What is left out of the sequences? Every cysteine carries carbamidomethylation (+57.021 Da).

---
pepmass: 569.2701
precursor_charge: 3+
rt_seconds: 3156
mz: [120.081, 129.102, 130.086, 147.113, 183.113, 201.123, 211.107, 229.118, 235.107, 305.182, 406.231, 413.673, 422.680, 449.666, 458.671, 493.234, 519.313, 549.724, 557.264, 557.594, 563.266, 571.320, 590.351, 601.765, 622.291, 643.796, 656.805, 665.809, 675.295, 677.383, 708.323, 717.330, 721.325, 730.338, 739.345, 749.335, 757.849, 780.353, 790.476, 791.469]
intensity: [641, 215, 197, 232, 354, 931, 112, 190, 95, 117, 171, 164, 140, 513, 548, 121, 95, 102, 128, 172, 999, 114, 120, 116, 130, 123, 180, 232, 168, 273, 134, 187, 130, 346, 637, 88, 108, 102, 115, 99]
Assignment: EVFSTQADLSAITGTK, carrying a calcium ion in place of two protons (+37.947 Da) at an undetermined site (0.90)
Assignments: 120.081 = imm F, 129.102 = y1-H2O, 130.086 = y1-NH3, 147.113 = y1, 201.123 = a2, 211.107 = b2-H2O, 229.118 = b2, 235.107 = int. FS, 305.182 = y3, 406.231 = y4, 493.234 = y14³⁺, 519.313 = y5, 563.266 = precursor-H2O³⁺, 590.351 = y6, 622.291 = y12²⁺, 656.805 = y13-H2O²⁺, 665.809 = y13²⁺, 675.295 = b6-NH3, 677.383 = y7, 730.338 = y14-H2O²⁺, 739.345 = y14²⁺

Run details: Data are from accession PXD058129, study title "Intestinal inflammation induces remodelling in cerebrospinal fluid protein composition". The material is from Mus musculus. Experimental condition: material: cerebrospinal fluid; extract: ENRICH-iST bead enrichment. Cleavage enzyme: trypsin. MS used: Q Exactive.